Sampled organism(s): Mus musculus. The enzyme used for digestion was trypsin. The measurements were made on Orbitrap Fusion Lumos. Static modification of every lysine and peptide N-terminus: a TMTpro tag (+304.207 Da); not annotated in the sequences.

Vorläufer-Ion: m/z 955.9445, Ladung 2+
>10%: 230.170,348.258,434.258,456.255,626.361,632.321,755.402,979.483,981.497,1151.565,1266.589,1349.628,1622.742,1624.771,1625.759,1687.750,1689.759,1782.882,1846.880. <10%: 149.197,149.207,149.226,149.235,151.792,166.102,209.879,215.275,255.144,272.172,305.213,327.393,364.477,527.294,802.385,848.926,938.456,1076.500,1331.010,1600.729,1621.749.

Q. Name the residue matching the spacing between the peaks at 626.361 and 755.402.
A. The difference is 129.041, which corresponds to glutamate (E), residue mass 129.043.

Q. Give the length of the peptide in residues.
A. A total of 14 residues.

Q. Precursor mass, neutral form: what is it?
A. 1909.874 Da. Working: subtract the proton mass 1.00728 from the m/z, then multiply by 2.

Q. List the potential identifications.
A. EM[+15.9949]DM[+15.9949]SPEEVAPSPR
Match probability: 0.99

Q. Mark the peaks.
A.
1151.565: y11-CH4SO
981.497: y9
755.402: y7
632.321: b3-CH4SO
434.258: b1
626.361: y6
456.255: y4
1266.589: y12-CH4SO
255.144: y2-NH3
527.294: y5
272.172: y2
305.213: intact tag

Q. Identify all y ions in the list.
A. y2, y4, y5, y6, y7 and y9.